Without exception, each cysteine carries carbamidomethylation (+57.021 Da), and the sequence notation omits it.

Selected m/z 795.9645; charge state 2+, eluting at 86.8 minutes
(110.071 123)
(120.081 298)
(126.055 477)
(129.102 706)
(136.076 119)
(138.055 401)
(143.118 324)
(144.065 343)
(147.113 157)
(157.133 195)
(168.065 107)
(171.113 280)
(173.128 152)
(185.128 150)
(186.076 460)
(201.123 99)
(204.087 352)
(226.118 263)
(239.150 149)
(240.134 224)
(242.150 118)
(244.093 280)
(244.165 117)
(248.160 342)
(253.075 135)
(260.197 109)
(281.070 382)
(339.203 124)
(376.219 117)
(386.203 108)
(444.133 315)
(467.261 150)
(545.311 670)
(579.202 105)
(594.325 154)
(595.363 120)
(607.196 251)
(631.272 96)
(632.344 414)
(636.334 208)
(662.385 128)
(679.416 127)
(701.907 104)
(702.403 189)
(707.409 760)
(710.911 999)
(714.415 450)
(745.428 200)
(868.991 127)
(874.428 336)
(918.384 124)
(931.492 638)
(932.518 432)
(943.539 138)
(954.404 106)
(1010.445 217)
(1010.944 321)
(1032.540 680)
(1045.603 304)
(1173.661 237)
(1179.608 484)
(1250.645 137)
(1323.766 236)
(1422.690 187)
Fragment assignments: 710.911 [y13(2+)], 714.415 [y6], 248.160 [y2], 143.118 [a2], 171.113 [b2], 1323.766 [y12], 702.403 [y13-NH3(2+)], 662.385 [y12(2+)], 376.219 [y3], 701.907 [y13-H2O(2+)]
Ranking:
  VAPPGLTQIPQIQKT | 0.75
  anything else | 0.25
Observed mass: 1589.914 Da

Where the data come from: This one is from Bos taurus. Experimental condition: material: rod outer segment membranes. The proteins underwent trypsin digestion. Measured on Orbitrap Exploris 480 (HCD).